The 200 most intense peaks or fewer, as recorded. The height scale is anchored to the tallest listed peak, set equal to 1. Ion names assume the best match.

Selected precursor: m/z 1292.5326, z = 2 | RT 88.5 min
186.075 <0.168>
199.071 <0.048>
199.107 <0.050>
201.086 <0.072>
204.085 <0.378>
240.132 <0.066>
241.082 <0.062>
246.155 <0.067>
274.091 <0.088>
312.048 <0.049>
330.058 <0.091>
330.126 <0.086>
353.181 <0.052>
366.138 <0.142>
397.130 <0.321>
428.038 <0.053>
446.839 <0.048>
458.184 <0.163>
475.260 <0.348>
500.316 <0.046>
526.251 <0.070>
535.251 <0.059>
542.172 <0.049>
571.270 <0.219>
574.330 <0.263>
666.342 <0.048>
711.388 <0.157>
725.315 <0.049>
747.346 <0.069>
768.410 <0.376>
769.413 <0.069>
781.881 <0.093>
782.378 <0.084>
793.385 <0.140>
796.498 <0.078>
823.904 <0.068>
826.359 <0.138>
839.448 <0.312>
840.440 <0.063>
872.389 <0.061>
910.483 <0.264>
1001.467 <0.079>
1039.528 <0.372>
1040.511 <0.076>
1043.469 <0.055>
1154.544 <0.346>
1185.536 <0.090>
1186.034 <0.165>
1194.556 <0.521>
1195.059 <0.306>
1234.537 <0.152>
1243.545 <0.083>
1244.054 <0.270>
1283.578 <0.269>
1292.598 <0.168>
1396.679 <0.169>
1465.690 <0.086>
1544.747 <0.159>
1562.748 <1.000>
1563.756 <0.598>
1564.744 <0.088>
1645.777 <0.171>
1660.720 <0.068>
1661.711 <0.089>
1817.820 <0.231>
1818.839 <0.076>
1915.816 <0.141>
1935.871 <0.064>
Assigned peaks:
246.155 → y2 +AR
475.260 → y4 +TQ
574.330 → y5 +V
711.388 → y6 +H
768.410 → y7 +G
839.448 → y8 +A
910.483 → y9 +A
1039.528 → y10 +E
1154.544 → y11 +D
1283.578 → y12 +E
1396.679 → y13 +L
1660.720 → y15 +PS[Phospho]
201.086 → b2 +AE
330.126 → b3 +E
458.184 → b5 +AG
571.270 → b6 +I
1465.690 → y14-H3PO4
1562.748 → y15-H3PO4
781.881 → y15-H3PO4^2
872.389 → y16-H3PO4^2
1915.816 → y18-H3PO4
1043.469 → y20-H3PO4^2
725.315 → b8-H2O
826.359 → b9-H3PO4
1243.545 → precursor-H3PO4^2
769.413 → y7 M+1
782.378 → y15-H3PO4^2 M+1
1563.756 → y15-H3PO4 M+1
1661.711 → y15 M+1
Candidate: AEEAGIGDT[Phospho]PS[Phospho]LEDEAAGHVTQAR - very high, 99%
Modified residues: phosphorylation on T9 and phosphorylation on S11
Elemental formula: C99H160N30O47P2
Theoretical neutral mass: 2583.0527 Da
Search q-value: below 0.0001
Protein's organism: Macaca mulatta

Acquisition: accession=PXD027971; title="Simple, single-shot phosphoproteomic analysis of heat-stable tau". The study covers Macaca mulatta and Rattus norvegicus. The proteins underwent trypsin digestion. Instrument = Q Exactive.